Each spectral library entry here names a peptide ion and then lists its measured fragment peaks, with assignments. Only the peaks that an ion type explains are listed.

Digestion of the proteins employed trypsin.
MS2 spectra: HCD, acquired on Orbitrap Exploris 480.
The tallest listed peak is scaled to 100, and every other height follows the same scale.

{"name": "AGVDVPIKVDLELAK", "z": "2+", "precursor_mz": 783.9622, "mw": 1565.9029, "mz": [129.103, 130.088, 147.114, 187.109, 201.125, 215.104, 218.151, 228.137, 272.127, 331.238, 339.244, 343.163, 371.198, 414.236, 442.232, 553.341, 563.351, 573.371, 612.887, 666.427, 670.406, 688.393, 787.463, 915.556, 994.568, 1028.655, 1107.662, 1125.694, 1224.774, 1236.694, 1339.805, 1349.790], "rel_int": [20, 6, 14, 5, 4, 8, 13, 7, 6, 6, 5, 63, 4, 23, 13, 4, 25, 8, 17, 3, 5, 6, 8, 12, 5, 3, 3, 100, 4, 9, 5, 4], "ion": ["y1-H2O", "y1-NH3", "y1", "int VD-CO", "y2-NH3", "int VD", "y2", "b3", "int GVD", "y3", "int PIK", "b4", "int GVDV", "a5", "b5", "int PIKVD", "y10(2+)", "y5", "y11(2+)", "int PIKVDL", "y12(2+)", "y6", "y7", "y8", "b10", "y9", "b11", "y10", "y11", "b12", "y12", "b13"]}
Match probability: 99%

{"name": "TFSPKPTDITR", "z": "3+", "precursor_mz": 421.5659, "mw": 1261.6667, "mz": [120.081, 157.098, 167.082, 175.120, 185.093, 207.114, 221.130, 226.156, 235.109, 249.125, 259.141, 276.169, 295.178, 313.189, 314.139, 351.695, 389.253, 406.737, 407.229, 415.742, 464.269, 498.781, 499.272, 504.281, 507.785, 572.314, 581.322, 605.328, 658.356, 684.369, 702.382, 830.478, 927.530], "rel_int": [16, 14, 2, 5, 10, 3, 74, 21, 2, 10, 1, 4, 5, 7, 1, 7, 11, 2, 3, 12, 10, 2, 4, 5, 32, 3, 3, 6, 1, 4, 100, 10, 2], "ion": ["imm. F", "int SP-CO", "int SP-H2O", "y1", "int SP", "int FS-CO", "a2", "int PK", "int FS", "b2", "y2-NH3", "y2", "int SPK-H2O", "int SPK", "int PTD", "y6(2+)", "y3", "y7-H2O(2+)", "y7-NH3(2+)", "y7(2+)", "y8(2+)", "y9-H2O(2+)", "y9-NH3(2+)", "y4", "y9(2+)", "y10-H2O(2+)", "y10(2+)", "y5", "b6", "y6-H2O", "y6", "y7", "y8"]}
Match probability: 99%

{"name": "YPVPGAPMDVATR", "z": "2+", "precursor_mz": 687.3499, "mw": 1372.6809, "mz": [104.053, 136.076, 143.119, 155.083, 169.135, 171.114, 175.120, 197.130, 226.120, 233.129, 261.125, 360.193, 395.202, 446.275, 507.758, 557.296, 561.301, 678.352, 692.346, 789.398, 860.430, 917.455, 1014.509, 1113.578], "rel_int": [3, 12, 5, 3, 4, 2, 7, 4, 7, 15, 37, 13, 5, 8, 31, 4, 2, 2, 2, 20, 3, 10, 100, 10], "ion": ["imm. M", "imm. Y", "int VA-CO", "int PG", "int PV-CO", "int VA", "y1", "int PV", "int PGA", "a2", "b2", "b3", "y7(2+)", "y4", "y10(2+)", "y11(2+)", "y5", "precursor-H2O(2+)", "y6", "y7", "y8", "y9", "y10", "y11"]}
Match probability: 99%

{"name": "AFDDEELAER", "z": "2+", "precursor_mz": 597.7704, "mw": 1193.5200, "mz": [120.081, 175.120, 191.119, 201.088, 219.114, 231.063, 235.110, 245.079, 263.104, 304.163, 334.141, 358.174, 360.106, 374.121, 375.201, 378.131, 449.169, 488.285, 507.173, 617.330, 728.362, 746.371, 843.388, 861.399, 958.415, 976.428, 1123.496], "rel_int": [59, 10, 74, 1, 20, 2, 3, 2, 7, 4, 6, 2, 3, 1, 14, 3, 2, 18, 1, 22, 4, 22, 2, 36, 6, 100, 5], "ion": ["imm. F", "y1", "a2", "int AE", "b2", "int DD", "int FD-CO", "int DE", "int FD", "y2", "b3", "y3-NH3", "int DDE", "int DEE", "y3", "int FDD", "b4", "y4", "int FDDE", "y5", "y6-H2O", "y6", "y7-H2O", "y7", "y8-H2O", "y8", "y9"]}
Match probability: 99%

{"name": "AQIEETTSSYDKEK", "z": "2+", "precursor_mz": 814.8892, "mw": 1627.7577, "mz": [129.103, 147.114, 172.109, 183.077, 200.104, 214.157, 215.140, 242.151, 243.135, 258.147, 259.095, 276.157, 313.189, 354.169, 360.141, 372.178, 404.252, 407.196, 414.238, 425.207, 442.232, 519.281, 571.277, 585.277, 594.277, 654.314, 658.800, 672.318, 682.343, 706.336, 715.342, 769.372, 770.863, 779.370, 805.886, 856.409, 957.456, 1040.496, 1058.505, 1169.535, 1170.515, 1187.550, 1298.575, 1316.592, 1411.668, 1429.681], "rel_int": [4, 4, 3, 22, 100, 2, 4, 2, 8, 3, 3, 4, 18, 2, 2, 5, 12, 2, 3, 3, 7, 6, 4, 2, 5, 2, 9, 2, 6, 4, 28, 12, 9, 4, 9, 17, 24, 3, 36, 7, 5, 40, 11, 52, 4, 41], "ion": ["y1-H2O", "y1", "a2", "b2-NH3", "b2", "int QI-CO", "int IE-CO", "int QI", "int IE", "y2-H2O", "int EE", "y2", "b3", "int IEE-H2O", "int EET", "int IEE", "y3", "int YDK", "a4", "b4-NH3", "b4", "y4", "b5", "y10-H2O(2+)", "y10(2+)", "b6-H2O", "y11(2+)", "b6", "y5", "y12-H2O(2+)", "y12(2+)", "y6", "y13-NH3(2+)", "y13(2+)", "precursor-H2O(2+)", "y7", "y8", "y9-H2O", "y9", "y10-H2O", "y10-NH3", "y10", "y11-H2O", "y11", "y12-H2O", "y12"]}
Match probability: 99%

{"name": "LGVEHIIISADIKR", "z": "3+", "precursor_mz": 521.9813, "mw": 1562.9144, "mz": [110.072, 143.119, 171.114, 175.119, 199.182, 208.654, 223.157, 227.176, 229.121, 249.099, 251.152, 267.111, 300.158, 301.687, 303.216, 325.190, 345.203, 380.196, 381.732, 416.301, 423.199, 458.287, 484.286, 508.289, 531.328, 536.284, 583.363, 602.367, 621.377, 638.877, 647.880, 649.372, 689.395, 697.418, 725.928, 762.456, 802.482, 915.570, 1028.650], "rel_int": [13, 12, 11, 32, 7, 14, 10, 5, 6, 5, 7, 8, 5, 8, 9, 7, 20, 10, 9, 21, 14, 7, 9, 16, 25, 55, 30, 32, 16, 10, 9, 65, 100, 10, 65, 43, 61, 54, 19], "ion": ["imm. H", "a2", "b2", "y1", "int II-CO", "y3(2+)", "int HI-CO", "int II", "int VE", "int EH-H2O", "int HI", "int EH", "int ADI", "y5(2+)", "y2", "b6(2+)", "y6(2+)", "int EHI", "b7(2+)", "y3", "int GVEH", "y8(2+)", "y13(3+)", "a5", "y4", "b5", "y10(2+)", "y5", "a6", "y11-H2O(2+)", "y11(2+)", "b6", "y6", "y12(2+)", "y13(2+)", "b7", "y7", "y8", "y9"]}
Match probability: 99%